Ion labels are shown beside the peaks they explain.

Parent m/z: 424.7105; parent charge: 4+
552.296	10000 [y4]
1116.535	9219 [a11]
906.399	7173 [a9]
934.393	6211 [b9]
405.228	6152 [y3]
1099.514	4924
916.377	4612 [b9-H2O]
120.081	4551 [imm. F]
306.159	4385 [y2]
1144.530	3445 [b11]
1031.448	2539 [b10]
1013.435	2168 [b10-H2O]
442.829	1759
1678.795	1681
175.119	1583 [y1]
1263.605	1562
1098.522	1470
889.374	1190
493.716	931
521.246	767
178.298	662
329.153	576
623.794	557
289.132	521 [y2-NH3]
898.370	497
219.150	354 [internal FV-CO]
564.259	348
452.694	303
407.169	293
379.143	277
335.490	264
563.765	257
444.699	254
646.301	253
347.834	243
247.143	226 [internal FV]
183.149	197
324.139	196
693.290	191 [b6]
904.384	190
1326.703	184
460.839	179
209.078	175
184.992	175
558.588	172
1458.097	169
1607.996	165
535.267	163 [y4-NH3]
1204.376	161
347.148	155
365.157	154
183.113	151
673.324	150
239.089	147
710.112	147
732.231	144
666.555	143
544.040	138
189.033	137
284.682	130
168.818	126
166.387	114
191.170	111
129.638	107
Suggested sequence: QVQAEVPGSPIFVMR plus a calcium ion in place of two protons (+37.947 Da), site not determined (90%)
From protein: Acetyl-CoA carboxylase 1 (ACACA, Q13085) | Species: Homo sapiens | Observed mass: 1694.813 Da

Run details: The sample analysed here came from Homo sapiens. The sample: strain: Jurkat T cells with Raji B cells; material: cell lysate; extract: Strep-Tactin affinity purification of PD-1 complexes. The protease used was trypsin. MS instrument: Orbitrap Fusion Lumos. The software merged each recognised isotope cluster into one peak at charge 1.